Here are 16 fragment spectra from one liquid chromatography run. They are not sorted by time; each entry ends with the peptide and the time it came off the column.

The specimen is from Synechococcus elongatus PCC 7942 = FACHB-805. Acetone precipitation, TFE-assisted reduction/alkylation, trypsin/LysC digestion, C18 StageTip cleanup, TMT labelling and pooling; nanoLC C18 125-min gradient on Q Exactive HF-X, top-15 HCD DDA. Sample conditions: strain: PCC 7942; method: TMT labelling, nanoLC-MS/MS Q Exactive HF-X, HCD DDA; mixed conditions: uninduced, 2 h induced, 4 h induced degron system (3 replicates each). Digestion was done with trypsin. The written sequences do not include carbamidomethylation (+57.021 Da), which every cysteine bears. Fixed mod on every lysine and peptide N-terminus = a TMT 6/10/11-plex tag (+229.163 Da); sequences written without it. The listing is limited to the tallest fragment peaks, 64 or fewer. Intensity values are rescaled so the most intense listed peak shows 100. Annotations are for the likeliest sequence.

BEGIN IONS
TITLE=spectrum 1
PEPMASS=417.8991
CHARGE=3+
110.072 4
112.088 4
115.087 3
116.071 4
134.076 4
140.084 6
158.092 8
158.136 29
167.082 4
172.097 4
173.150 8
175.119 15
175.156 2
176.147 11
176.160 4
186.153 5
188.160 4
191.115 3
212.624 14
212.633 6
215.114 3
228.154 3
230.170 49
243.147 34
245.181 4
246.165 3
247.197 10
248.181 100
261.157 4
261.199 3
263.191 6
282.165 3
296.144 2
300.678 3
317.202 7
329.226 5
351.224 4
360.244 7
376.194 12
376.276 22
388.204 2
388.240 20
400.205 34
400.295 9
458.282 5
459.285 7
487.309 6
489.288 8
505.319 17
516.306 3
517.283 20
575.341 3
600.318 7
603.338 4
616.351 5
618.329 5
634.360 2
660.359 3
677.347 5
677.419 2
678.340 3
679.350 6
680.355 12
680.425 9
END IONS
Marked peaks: y1 +K (376.276), y2 +E (505.319), y3 +E (634.360), b1 +S (317.202), b2 +A (388.240), b3 +E (517.283), b4 +T (618.329), y2-H2O (487.309), y3-H2O (616.351), b4-H2O (600.318), a2 (360.244), a3 (489.288), tag ion (230.170)
Assignment: SAETEEK
Assignment confidence: 0.99
Eluted at 17.9 min

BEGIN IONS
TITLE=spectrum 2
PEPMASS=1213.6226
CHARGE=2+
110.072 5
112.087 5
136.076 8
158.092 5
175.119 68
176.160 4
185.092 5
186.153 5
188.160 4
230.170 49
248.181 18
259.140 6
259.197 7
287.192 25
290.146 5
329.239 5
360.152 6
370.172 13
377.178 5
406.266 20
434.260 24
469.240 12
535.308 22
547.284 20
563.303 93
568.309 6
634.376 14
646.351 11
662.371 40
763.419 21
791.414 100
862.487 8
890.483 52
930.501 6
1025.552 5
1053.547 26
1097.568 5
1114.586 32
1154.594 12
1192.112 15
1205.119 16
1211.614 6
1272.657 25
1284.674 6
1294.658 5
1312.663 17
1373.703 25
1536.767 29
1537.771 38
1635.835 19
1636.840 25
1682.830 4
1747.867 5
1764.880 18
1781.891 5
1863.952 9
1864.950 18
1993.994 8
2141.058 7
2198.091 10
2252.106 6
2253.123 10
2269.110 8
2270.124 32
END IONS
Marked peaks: y1 +R (175.119), y2 +D (290.146), y3 +S (377.178), y5 +GL (547.284), y6 +V (646.351), y9 +GQV (930.501), y11 +PS (1114.586), y13 +GT (1272.657), y14 +T (1373.703), y15 +Y (1536.767), y16 +V (1635.835), y17 +E (1764.880), y18 +V (1863.952), b1 +G (287.192), b2 +F (434.260), b3 +E (563.303), b4 +V (662.371), b5 +E (791.414), b6 +V (890.483), b7 +Y (1053.547), b8 +T (1154.594), b9 +G (1211.614), b10 +T (1312.663), y1-NH3 (158.092), y3-NH3 (360.152), y11-NH3 (1097.568), b10-H2O (1294.658), a1 (259.197), a2 (406.266), a3 (535.308), a4 (634.376), a5 (763.419), a6 (862.487), a7 (1025.552), a10 (1284.674), p-NH3(2+) (1205.119), internal-PS (185.092), internal-PSGQ (370.172), internal-PSGQV (469.240), internal-PSGQVV (568.309), immonium R-NH3 (112.087), immonium Y (136.076), tag ion (230.170), y15 isotope (1537.771), y16 isotope (1636.840), y18 isotope (1864.950)
Assignment: GFEVEVYTGTPSGQVVGLSDR
Assignment confidence: 0.99
Eluted at 75.5 min

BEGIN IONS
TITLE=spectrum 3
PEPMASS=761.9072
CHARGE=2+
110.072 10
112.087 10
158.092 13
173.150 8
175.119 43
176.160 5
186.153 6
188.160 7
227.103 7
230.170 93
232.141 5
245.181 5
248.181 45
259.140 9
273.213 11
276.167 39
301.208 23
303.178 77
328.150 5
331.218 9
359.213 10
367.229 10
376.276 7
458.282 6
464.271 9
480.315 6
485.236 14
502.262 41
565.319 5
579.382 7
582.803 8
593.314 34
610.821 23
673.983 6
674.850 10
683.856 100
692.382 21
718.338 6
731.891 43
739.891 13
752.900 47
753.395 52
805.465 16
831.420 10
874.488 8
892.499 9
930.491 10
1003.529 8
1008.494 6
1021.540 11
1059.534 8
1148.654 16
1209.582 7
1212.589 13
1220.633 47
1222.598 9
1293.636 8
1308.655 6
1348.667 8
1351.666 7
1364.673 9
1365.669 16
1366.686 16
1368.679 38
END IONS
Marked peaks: y1 +R (175.119), y2 +T (276.167), y4 +PE (502.262), y6 +SE (718.338), y7 +L (831.420), y8 +V (930.491), y9 +E (1059.534), y10 +Y (1222.598), b1 +A (301.208), b2 +Y (464.271), b3 +E (593.314), b4 +V (692.382), b5 +L (805.465), b6 +S (892.499), b7 +E (1021.540), y1-NH3 (158.092), y2-NH3 (259.140), y4-NH3 (485.236), b6-H2O (874.488), b7-H2O (1003.529), a1 (273.213), a3 (565.319), p-H2O(2+) (752.900), p-NH3(2+) (753.395), internal-PET (328.150), immonium R-NH3 (112.087), tag ion (230.170)
Assignment: AYEVLSEPETR
Assignment confidence: 0.99
Eluted at 45.1 min

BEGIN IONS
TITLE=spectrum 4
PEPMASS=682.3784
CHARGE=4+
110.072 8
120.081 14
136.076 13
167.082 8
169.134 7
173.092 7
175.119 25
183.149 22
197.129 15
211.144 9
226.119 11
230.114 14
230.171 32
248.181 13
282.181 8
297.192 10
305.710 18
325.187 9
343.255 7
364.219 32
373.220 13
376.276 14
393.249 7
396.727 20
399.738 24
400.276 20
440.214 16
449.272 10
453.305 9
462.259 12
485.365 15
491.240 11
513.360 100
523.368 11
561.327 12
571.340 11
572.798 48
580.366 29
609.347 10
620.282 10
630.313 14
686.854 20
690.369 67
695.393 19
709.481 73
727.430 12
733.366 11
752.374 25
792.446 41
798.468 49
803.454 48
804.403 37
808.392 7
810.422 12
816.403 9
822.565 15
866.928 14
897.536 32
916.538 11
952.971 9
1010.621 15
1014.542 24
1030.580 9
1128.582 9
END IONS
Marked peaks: y1 +R (175.119), y3 +PT (373.220), y10(2+) (572.798), y11(2+) +D (630.313), y12(2+) +L (686.854), y13(2+) +M (752.374), y14(2+) +Q (816.403), y15(2+) +T (866.928), y17(2+) +TA (952.971), b1 +L (343.255), b2 +G (400.276), b3 +I (513.360), b5 +PV (709.481), b6 +I (822.565), y5-NH3 (609.347), y7-NH3 (810.422), a3 (485.365), tag ion (230.171)
Assignment: LGIPVITATQMLDSMVSNPRPTR
Assignment confidence: 0.99
Probably mixed in: MTVELINPIAIEQGMR, charge 3, m/z 682.04; its peaks: b2 (462.259), y4 (491.240), b3 (561.327), y5 (620.282), b4 (690.369), y6 (733.366), b5 (803.454), y7 (804.403), b6 (916.538), y9 (1014.542), b7 (1030.580), y10 (1128.582)
Eluted at 92.0 min

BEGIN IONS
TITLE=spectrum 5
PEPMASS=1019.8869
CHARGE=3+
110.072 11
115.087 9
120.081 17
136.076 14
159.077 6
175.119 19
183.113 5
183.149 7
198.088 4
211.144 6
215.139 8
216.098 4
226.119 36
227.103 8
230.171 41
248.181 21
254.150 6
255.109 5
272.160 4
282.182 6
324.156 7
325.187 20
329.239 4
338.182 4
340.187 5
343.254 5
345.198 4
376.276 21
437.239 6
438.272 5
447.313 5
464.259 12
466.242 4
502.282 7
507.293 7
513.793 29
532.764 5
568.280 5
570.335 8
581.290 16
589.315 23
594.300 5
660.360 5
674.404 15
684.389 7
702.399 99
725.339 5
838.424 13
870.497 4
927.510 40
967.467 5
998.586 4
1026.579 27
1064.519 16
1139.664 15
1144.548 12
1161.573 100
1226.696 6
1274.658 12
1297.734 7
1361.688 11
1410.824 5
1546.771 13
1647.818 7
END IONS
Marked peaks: y1 +R (175.119), y2 +Y (338.182), y3 +Q (466.242), y4 +Q (594.300), y5 +M (725.339), y6 +L (838.424), y7 +E (967.467), y8 +P (1064.519), y8(2+) (532.764), y9 +P (1161.573), y9(2+) (581.290), y10 +L (1274.658), y11 +S (1361.688), y13 +GQ (1546.771), y14 +T (1647.818), b3 +SGQ (502.282), b4 +S (589.315), b5 +L (702.399), b7 +PQ (927.510), b8 +V (1026.579), b9 +I (1139.664), b10 +S (1226.696), b11 +A (1297.734), b12 +L (1410.824), y9-NH3 (1144.548), b5-H2O (684.389), a5 (674.404), a8 (998.586), internal-SA (159.077), internal-LP-CO (183.149), internal-QS-H2O (198.088), internal-LP (211.144), internal-LT (215.139), internal-QS (216.098), internal-PQ (226.119), internal-PE (227.103), internal-ISA-H2O (254.150), internal-ISA (272.160), internal-PPE (324.156), internal-PQV (325.187), internal-PEL (340.187), internal-LPPE (437.239), internal-LPQV (438.272), internal-PPELM (568.280), immonium Y (136.076), tag ion (230.171)
Assignment: SGQSLPQVISALTGQSLPPELMQQYR
Assignment confidence: 0.99
Eluted at 100.8 min

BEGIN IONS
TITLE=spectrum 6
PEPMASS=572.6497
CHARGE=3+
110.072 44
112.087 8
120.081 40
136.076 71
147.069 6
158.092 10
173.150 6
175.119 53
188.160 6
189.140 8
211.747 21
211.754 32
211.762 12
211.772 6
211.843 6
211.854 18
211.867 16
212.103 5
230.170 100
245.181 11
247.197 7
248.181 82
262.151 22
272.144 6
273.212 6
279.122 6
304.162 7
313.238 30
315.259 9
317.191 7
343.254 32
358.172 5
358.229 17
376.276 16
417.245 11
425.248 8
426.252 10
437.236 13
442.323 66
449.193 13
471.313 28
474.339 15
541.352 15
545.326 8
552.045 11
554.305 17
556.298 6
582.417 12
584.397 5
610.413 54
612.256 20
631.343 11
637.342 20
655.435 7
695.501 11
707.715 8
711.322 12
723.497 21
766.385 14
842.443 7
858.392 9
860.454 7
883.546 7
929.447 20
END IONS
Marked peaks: y1 +R (175.119), y2 +E (304.162), y3 +L (417.245), y4 +H (554.305), b1 +L (343.254), b2 +V (442.323), b4 +PA (610.413), b5 +I (723.497), y1-NH3 (158.092), y5-CH4SO (637.342), y6-CH4SO (766.385), y7-CH4SO (929.447), a1 (315.259), a4 (582.417), a5 (695.501), immonium H (110.072), immonium R-NH3 (112.087), immonium Y (136.076), tag ion (230.170)
Assignment: LVPAIYEM(+15.99)HLER
Assignment confidence: 0.99
Eluted at 52.3 min

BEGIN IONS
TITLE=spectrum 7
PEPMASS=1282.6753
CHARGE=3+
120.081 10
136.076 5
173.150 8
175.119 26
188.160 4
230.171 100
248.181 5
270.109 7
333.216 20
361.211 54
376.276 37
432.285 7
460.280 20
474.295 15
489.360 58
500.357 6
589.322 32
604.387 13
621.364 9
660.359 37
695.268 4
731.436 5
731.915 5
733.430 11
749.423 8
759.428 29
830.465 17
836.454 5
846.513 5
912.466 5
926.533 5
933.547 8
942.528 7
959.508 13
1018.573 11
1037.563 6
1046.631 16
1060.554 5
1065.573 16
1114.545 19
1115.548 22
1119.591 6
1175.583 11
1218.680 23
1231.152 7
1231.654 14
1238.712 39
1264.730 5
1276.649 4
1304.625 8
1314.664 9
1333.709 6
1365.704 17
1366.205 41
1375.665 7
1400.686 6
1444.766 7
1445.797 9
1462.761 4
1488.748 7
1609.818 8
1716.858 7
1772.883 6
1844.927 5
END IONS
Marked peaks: y1 +K (376.276), y2 +I (489.360), y3 +D (604.387), y4 +E (733.430), y5 +I (846.513), y6 +S (933.547), y7 +L (1046.631), y9 +GD (1218.680), y10 +D (1333.709), y11 +E (1462.761), y12 +F (1609.818), y13 +Y (1772.883), y14(2+) +K (1065.573), b1 +M (361.211), b2 +V (460.280), b3 +E (589.322), b4 +A (660.359), b5 +V (759.428), b6 +A (830.465), b7 +E (959.508), b8 +T (1060.554), b9 +D (1175.583), b10 +E (1304.625), b11 +A (1375.665), b12 +L (1488.748), b14 +LD (1716.858), b15(2+) +K (1037.563), b19(2+) (1314.664), b21(2+) +GD (1400.686), a1 (333.216), a2 (432.285), a5 (731.436), immonium F (120.081), immonium Y (136.076), tag ion (230.171)
Assignment: MVEAVAETDEALLDKYFEDGDLSIEDIK
Assignment confidence: 0.99
Eluted at 108.1 min

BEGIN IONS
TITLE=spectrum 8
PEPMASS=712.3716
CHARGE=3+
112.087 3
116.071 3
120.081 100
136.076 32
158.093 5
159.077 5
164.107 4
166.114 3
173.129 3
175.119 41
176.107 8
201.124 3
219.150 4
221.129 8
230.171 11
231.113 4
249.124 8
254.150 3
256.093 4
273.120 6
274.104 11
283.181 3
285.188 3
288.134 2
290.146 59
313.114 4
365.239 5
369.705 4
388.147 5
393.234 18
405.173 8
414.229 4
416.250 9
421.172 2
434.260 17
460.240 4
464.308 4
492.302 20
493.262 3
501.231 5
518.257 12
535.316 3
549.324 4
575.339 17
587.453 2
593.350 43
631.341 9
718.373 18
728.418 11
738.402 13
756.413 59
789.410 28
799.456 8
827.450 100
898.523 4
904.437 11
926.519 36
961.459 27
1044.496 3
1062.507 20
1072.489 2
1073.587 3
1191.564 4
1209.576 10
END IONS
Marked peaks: y1 +R (175.119), y2 +D (290.146), y3 +D (405.173), y4 +L (518.257), y5 +I (631.341), y6 +S (718.373), y7 +A (789.410), y8 +D (904.437), y9 +G (961.459), y10 +T (1062.507), y11 +F (1209.576), b1 +Y (393.234), b2 +V (492.302), b3 +T (593.350), b4 +Y (756.413), b5 +A (827.450), b6 +V (926.519), b7 +F (1073.587), y1-NH3 (158.093), y2-NH3 (273.120), y3-NH3 (388.147), y4-NH3 (501.231), y10-H2O (1044.496), y11-H2O (1191.564), b3-H2O (575.339), b4-H2O (738.402), a1 (365.239), a2 (464.308), a4 (728.418), a5 (799.456), a6 (898.523), internal-TG (159.077), internal-VT-CO (173.129), internal-VT (201.124), internal-FT-CO (221.129), internal-FT-H2O (231.113), internal-FT (249.124), internal-TGD-H2O (256.093), internal-TGD (274.104), internal-FTGD (421.172), immonium R-NH3 (112.087), immonium F (120.081), immonium Y (136.076), tag ion (230.171)
Assignment: YVTYAVFTGDASILDDR
Assignment confidence: 0.99
Eluted at 124.2 min

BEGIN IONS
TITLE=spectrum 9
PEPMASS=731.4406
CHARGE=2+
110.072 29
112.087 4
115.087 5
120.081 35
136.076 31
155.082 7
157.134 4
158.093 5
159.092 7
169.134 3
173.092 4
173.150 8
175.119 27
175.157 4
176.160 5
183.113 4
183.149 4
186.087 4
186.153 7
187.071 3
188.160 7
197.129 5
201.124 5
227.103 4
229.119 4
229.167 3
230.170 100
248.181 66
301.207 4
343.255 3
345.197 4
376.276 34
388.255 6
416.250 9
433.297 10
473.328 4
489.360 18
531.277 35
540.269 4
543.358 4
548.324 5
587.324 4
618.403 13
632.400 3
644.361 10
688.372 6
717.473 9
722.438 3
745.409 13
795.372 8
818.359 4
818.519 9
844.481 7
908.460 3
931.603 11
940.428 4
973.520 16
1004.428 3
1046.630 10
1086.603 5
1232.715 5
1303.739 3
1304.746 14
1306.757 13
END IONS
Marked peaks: y1 +K (376.276), y2 +L (489.360), y3 +E (618.403), y4 +V (717.473), y5 +T (818.519), y6 +L (931.603), y7 +D (1046.630), b1 +W (416.250), b2 +D (531.277), b3 +L (644.361), b4 +T (745.409), b5 +V (844.481), b6 +E (973.520), b7 +L (1086.603), a1 (388.255), p-H2O(2+) (722.438), immonium W (159.092), tag ion (230.170)
Assignment: WDLTVELK
Assignment confidence: 0.99
Eluted at 77.7 min

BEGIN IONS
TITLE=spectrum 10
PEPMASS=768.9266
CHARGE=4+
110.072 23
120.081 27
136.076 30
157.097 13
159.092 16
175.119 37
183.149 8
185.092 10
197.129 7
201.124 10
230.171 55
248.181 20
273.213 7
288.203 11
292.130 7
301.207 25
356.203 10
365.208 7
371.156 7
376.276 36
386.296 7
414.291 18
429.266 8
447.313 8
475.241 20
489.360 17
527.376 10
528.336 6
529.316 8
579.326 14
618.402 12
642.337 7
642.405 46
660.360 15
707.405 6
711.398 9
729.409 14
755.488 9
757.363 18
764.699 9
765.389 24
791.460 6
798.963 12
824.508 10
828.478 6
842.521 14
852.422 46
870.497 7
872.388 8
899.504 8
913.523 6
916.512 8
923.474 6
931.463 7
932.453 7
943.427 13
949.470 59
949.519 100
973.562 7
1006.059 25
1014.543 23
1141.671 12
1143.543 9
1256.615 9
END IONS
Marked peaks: y1 +R (175.119), y2 +L (288.203), y4 +YQ (579.326), y6 +GE (765.389), y7 +S (852.422), y8 +P (949.470), y8(2+) (475.241), b1 +A (301.207), b2 +I (414.291), b3 +L (527.376), b4 +D (642.405), b5 +I (755.488), b6 +S (842.521), b9 +LAD (1141.671), b13(2+) (798.963), b15(2+) +WD (949.519), b16(2+) +L (1006.059), y8-H2O (931.463), y8-NH3 (932.453), b6-H2O (824.508), a1 (273.213), a2 (386.296), internal-PS-CO (157.097), internal-PS (185.092), internal-IS (201.124), internal-YQ (292.130), internal-PSGE (371.156), immonium Y (136.076), immonium W (159.092), tag ion (230.171)
Assignment: AILDISLADDRLAWDLLPSGEYQLR
Assignment confidence: 0.90
Eluted at 103.1 min

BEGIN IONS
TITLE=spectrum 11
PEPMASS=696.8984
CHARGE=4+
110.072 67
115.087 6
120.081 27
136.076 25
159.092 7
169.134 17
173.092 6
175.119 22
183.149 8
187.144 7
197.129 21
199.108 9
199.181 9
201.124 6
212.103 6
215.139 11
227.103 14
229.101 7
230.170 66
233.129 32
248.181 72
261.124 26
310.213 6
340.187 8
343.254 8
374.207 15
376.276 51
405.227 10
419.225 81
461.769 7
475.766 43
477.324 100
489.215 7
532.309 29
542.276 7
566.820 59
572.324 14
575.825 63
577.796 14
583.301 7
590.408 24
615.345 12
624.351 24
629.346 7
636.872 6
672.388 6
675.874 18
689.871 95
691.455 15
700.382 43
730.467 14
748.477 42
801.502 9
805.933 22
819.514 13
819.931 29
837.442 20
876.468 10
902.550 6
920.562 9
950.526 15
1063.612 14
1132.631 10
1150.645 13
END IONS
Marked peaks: y1 +K (376.276), y2 +T (477.324), y3 +I (590.408), y4 +T (691.455), y5 +G (748.477), y6 +A (819.514), y7 +T (920.562), b4 (572.324), b5 +G (629.346), b6 +A (700.382), b7 +H (837.442), b7(2+) (419.225), b8 +I (950.526), b8(2+) (475.766), b9 +L (1063.612), b9(2+) (532.309), b10 +S (1150.645), b10(2+) (575.825), b11(2+) +P (624.351), b12(2+) +M (689.871), b14(2+) +PY (819.931), b15(2+) +L (876.468), y5-H2O (730.467), y6-H2O (801.502), y7-H2O (902.550), b10-H2O (1132.631), b10-H2O(2+) (566.820), b11-H2O(2+) (615.345), a6 (672.388), internal-TA (173.092), internal-LT-CO (187.144), internal-LT-H2O (197.129), internal-LS (201.124), internal-LT (215.139), internal-PM (229.101), internal-PY-CO (233.129), internal-PY (261.124), internal-PYL (374.207), internal-PMPY (489.215), immonium H (110.072), immonium Y (136.076), tag ion (230.170)
Assignment: GGIDGAHILSPMPYLLTAGTITK
Assignment confidence: 0.99
Eluted at 86.3 min

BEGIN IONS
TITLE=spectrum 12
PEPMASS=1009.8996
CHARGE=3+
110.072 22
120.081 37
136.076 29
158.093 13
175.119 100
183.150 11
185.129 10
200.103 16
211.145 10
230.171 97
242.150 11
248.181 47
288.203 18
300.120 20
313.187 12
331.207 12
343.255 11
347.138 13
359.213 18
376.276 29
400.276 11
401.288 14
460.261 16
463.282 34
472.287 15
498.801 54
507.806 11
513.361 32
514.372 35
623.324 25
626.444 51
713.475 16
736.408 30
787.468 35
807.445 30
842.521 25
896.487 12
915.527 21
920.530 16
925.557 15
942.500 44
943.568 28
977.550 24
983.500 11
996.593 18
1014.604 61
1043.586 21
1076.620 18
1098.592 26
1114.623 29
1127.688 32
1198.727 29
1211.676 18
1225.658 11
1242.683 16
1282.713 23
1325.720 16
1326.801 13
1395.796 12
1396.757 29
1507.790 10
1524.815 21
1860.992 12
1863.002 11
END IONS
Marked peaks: y1 +R (175.119), y2 +L (288.203), y3 +L (401.288), y4 +L (514.372), y7 +GTD (787.468), y8 +Q (915.527), y9 +Q (1043.586), y10 +A (1114.623), y11 +Q (1242.683), b2 +GI (400.276), b3 +L (513.361), b4 +I (626.444), b5 +S (713.475), b6 +E (842.521), b7 +T (943.568), b8 +A (1014.604), b9 +L (1127.688), b10 +A (1198.727), y1-NH3 (158.093), y11-NH3 (1225.658), y12-CH4SO (1325.720), y13-CH4SO (1396.757), y14-CH4SO (1524.815), b7-H2O (925.557), b8-H2O (996.593), internal-AL (185.129), internal-AQ (200.103), internal-QL (242.150), internal-LAQ (313.187), internal-QAM(+15.99) (347.138), tag ion (230.171)
Assignment: GILISETALAQLQAM(+15.99)QAQQGTDLLLR
Assignment confidence: 0.99
Eluted at 96.2 min

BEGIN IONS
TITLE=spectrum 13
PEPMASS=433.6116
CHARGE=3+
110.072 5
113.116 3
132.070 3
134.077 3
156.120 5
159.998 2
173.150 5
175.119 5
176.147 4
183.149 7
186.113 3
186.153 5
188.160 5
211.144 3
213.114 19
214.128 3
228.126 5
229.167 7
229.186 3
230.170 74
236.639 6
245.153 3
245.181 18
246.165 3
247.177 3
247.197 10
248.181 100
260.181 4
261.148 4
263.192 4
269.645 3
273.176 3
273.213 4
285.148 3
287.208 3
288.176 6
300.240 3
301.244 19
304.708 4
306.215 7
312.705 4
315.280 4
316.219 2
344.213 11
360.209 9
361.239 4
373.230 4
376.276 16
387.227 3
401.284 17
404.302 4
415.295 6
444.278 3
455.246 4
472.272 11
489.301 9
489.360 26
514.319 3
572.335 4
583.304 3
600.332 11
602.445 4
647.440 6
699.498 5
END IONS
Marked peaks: y1 +K (376.276), y2 +I (489.360), y2(2+) (245.181), y3 +I (602.445), y4 +P (699.498), b1 +N (344.213), b2 +Q (472.272), b3 +Q (600.332), b2-NH3 (455.246), b3-NH3 (583.304), a1 (316.219), a2 (444.278), a3 (572.335), tag ion (230.170)
Assignment: NQQPIIK
Assignment confidence: 0.99
Eluted at 31.5 min

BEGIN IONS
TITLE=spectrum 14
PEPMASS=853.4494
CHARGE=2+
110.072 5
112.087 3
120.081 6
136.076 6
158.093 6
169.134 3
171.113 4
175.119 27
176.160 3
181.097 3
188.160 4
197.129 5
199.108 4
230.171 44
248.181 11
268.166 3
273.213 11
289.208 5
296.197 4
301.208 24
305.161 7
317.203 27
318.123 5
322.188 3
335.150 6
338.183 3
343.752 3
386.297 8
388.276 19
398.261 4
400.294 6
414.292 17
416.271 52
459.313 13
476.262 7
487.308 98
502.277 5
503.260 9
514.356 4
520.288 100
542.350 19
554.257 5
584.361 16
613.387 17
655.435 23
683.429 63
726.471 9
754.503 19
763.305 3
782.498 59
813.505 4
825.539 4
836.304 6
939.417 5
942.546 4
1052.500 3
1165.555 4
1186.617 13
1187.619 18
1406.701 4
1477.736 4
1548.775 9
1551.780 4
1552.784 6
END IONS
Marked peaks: y1 +R (175.119), y2 +F (322.188), y4 +PT (520.288), b1 +A (301.208), b2 +L (414.292), b3 +Q (542.350), b4 +A (613.387), b5 +L (726.471), b6 +S (813.505), b7 +E (942.546), b9 +ED (1186.617), y1-NH3 (158.093), y2-NH3 (305.161), y4-H2O (502.277), y4-NH3 (503.260), a1 (273.213), a2 (386.297), a3 (514.356), immonium R-NH3 (112.087), immonium F (120.081), tag ion (230.171), b9 isotope (1187.619)
Assignment: ALQALSEEDPTFR
Assignment confidence: 0.99
Eluted at 61.6 min

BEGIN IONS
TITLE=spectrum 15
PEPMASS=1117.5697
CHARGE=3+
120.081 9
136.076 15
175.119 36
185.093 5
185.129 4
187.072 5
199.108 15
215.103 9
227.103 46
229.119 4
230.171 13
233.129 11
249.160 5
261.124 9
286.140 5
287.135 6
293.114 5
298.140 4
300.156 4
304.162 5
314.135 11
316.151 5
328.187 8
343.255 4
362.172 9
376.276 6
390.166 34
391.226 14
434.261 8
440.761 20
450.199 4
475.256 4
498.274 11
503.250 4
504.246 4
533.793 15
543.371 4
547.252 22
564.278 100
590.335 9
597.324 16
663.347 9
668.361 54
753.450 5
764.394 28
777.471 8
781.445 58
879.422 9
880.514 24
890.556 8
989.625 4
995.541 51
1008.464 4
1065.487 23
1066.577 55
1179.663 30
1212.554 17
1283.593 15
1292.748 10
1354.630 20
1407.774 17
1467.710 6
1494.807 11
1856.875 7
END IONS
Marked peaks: y1 +R (175.119), y2 +E (304.162), y4 +PY (564.278), y5 +V (663.347), y6 +T (764.394), y7 +D (879.422), y8 +E (1008.464), y9 +G (1065.487), y10 +F (1212.554), y11 +A (1283.593), y12 +A (1354.630), y13 +I (1467.710), y16 +PEY (1856.875), b2 +GF (434.261), b3 +Y (597.324), b4 +A (668.361), b5 +L (781.445), b6 +V (880.514), b7 +D (995.541), b8 +A (1066.577), b9 +I (1179.663), b10 +L (1292.748), b11 +D (1407.774), b12 +S (1494.807), y2-NH3 (287.135), y3-NH3 (450.199), y4-NH3 (547.252), a5 (753.450), internal-SP (185.093), internal-AL (185.129), internal-DA (187.072), internal-PE-CO (199.108), internal-VD (215.103), internal-PE (227.103), internal-LD (229.119), internal-PY-CO (233.129), internal-PY (261.124), internal-VDA (286.140), internal-EY (293.114), internal-LDS-H2O (298.140), internal-DAI (300.156), internal-SPE (314.135), internal-LDS (316.151), internal-LVD (328.187), internal-PEY (390.166), internal-PEYI (503.250), immonium F (120.081), immonium Y (136.076), tag ion (230.171)
Assignment: GFYALVDAILDSPEYIAAFGEDTVPYER
Assignment confidence: 0.99
Eluted at 122.3 min

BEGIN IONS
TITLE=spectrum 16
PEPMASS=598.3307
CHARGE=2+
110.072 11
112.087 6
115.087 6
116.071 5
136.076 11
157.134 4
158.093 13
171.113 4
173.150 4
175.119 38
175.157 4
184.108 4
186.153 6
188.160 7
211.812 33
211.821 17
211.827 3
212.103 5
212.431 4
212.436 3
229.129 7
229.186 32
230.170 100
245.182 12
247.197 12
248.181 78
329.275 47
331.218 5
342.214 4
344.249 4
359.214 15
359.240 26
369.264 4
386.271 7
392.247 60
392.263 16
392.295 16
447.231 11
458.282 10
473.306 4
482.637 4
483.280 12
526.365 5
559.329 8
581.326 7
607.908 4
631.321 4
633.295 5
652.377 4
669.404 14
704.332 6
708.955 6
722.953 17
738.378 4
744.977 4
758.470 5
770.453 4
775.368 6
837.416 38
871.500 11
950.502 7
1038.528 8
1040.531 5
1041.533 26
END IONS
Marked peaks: y1 +R (175.119), y3 +LA (359.240), y6 +TYD (738.378), b1 +E (359.214), b2 +V (458.282), b3 +T (559.329), b5 +YD (837.416), b6 +L (950.502), y1-NH3 (158.093), y2-NH3 (229.129), y3-NH3 (342.214), a1 (331.218), immonium R-NH3 (112.087), immonium Y (136.076), tag ion (230.170)
Assignment: EVTYDLAR
Assignment confidence: 0.99
Eluted at 39.2 min